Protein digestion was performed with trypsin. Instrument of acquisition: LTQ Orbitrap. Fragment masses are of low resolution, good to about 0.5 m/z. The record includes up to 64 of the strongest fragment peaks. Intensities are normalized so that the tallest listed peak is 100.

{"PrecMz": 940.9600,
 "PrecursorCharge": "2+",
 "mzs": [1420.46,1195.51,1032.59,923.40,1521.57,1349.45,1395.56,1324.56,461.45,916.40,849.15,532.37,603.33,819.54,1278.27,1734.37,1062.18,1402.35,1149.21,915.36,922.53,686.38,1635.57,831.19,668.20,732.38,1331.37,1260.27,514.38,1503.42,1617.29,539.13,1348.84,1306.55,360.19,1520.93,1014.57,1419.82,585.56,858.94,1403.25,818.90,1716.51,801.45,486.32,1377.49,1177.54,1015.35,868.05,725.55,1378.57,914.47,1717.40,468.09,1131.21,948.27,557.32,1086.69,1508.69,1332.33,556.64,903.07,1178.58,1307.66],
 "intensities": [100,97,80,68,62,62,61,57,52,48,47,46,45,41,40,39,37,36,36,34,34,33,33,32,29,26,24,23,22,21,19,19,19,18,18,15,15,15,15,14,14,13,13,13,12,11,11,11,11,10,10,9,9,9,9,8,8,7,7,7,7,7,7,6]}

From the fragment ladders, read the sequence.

With a charge of 2+, the precursor at m/z 940.9600 amounts to 1879.905 Da as a neutral molecule.

The y series is read from the C-terminus and starts from water plus a proton (19.018):
y ion 360.19: +341.17 = a gap, left open
y ion 461.45: +101.26 = T
y ion 532.37: +70.92 = A
y ion 603.33: +70.96 = A
y ion 732.38: +129.05 = E
y ion 819.54: +87.16 = S
y ion 1032.59: +213.05 = a gap that could be G + R, or N + V
y ion 1195.51: +162.92 = Y
y ion 1324.56: +129.05 = E
y ion 1395.56: +71.00 = A
y ion 1508.69: +113.13 = L/I
MH+ exceeds the last y ion by 372.22, corresponding to perhaps W + W

b ions in order from the N-terminus, measured from a proton (1.007):
b ion 486.32: +485.31 = a gap, left open
b ion 557.32: +71.00 = A
b ion 686.38: +129.06 = E
b ion 849.15: +162.77 = Y
b ion 948.27: +99.12 = V
b ion 1062.18: +113.91 = N
b ion 1149.21: +87.03 = S
b ion 1278.27: +129.06 = E
b ion 1349.45: +71.18 = A
b ion 1420.46: +71.01 = A
b ion 1521.57: +101.11 = T
b ion 1635.57: +114.00 = N
Mass difference, last b ion to MH+ minus H2O: 227.33 = a gap that could be A + R, or K/Q + V, or L/I + N

These steps get as far as (372.22 Da)LAEYVNSEAATN(227.33 Da), leaving the gaps open. Any L could be I.

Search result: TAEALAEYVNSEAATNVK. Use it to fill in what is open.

372.22 Da is TAEA, whose residues add up to 372.164.
227.33 Da is VK, whose residues add up to 227.163.
The peptide's calculated mass is 1879.916 Da.

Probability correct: 0.99
Assigned peaks: 360.19 y3+, 461.45 y4+, 468.09 b5-H2O+, 486.32 b5+, 532.37 y5+, 539.13 b6-H2O+, 557.32 b6+, 603.33 y6+, 668.20 b7-H2O+, 686.38 b7+, 732.38 y7+, 819.54 y8+, 831.19 b8-H2O+, 849.15 b8+, 948.27 b9+, 1032.59 y10+, 1062.18 b10+, 1149.21 b11+, 1177.54 y11-H2O+, 1195.51 y11+, 1278.27 b12+, 1306.55 y12-H2O+, 1307.66 y12-H2O+ iso1, 1324.56 y12+, 1331.37 b13-H2O+, 1349.45 b13+, 1377.49 y13-H2O+, 1378.57 y13-H2O+ iso1, 1395.56 y13+, 1420.46 b14+, 1503.42 b15-H2O+, 1508.69 y14+, 1521.57 b15+, 1635.57 b16+